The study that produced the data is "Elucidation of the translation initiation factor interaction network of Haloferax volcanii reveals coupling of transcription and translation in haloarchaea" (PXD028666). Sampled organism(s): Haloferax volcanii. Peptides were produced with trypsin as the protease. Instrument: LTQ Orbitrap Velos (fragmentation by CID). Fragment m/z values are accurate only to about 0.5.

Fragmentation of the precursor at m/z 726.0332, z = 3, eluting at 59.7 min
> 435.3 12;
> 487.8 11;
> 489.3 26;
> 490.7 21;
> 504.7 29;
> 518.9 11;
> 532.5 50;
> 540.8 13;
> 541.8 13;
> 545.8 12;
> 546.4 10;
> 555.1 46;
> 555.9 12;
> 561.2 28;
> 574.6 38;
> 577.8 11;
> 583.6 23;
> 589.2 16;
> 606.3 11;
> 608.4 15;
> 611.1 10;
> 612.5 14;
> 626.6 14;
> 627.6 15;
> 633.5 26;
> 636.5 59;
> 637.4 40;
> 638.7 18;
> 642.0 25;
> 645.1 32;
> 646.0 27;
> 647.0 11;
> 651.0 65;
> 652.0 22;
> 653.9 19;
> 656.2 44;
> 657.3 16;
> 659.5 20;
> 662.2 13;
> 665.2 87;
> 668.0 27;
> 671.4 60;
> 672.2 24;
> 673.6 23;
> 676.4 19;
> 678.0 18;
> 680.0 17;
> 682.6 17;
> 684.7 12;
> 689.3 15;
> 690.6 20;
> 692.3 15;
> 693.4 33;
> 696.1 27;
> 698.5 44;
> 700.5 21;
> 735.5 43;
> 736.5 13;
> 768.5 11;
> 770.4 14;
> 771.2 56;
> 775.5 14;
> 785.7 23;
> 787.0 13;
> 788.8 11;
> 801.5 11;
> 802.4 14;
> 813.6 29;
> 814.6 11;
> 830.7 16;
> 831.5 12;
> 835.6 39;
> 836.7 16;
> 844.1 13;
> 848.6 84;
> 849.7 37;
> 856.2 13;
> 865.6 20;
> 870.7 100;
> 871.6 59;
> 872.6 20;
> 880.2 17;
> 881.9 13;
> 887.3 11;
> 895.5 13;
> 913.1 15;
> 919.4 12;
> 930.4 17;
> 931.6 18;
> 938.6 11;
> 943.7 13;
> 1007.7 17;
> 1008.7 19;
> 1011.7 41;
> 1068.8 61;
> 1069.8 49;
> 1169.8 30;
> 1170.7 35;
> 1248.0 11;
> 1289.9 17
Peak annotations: b10 870.7; b14^2 665.2; y7 848.6; y9 1068.8; b10 13C 871.6; y5 636.5; b16^2 771.2; y9 13C 1069.8; b12^2 555.1; y6 735.5; y8 1011.7; b13-H2O^2 574.6; y7 13C 849.7; y10 1169.8; b11^2 504.7; b9 813.6; y4 489.3; b13^2 583.6; y11^2 653.9; y12^2 682.6; b18^2 880.2; b11 1007.7; y6 13C 736.5; y18^2 938.6; b9 13C 814.6
Assignment: GSRPSTAGVGHTGYLVFARNE, confident
Chemical formula: C94H146N30O30
Monoisotopic mass: 2175.0821 Da
Precursor mass error: -2.0 ppm
Measured neutral mass: 2175.078 Da
Order taken from the database: G1-R3, P4-V9, R19-E21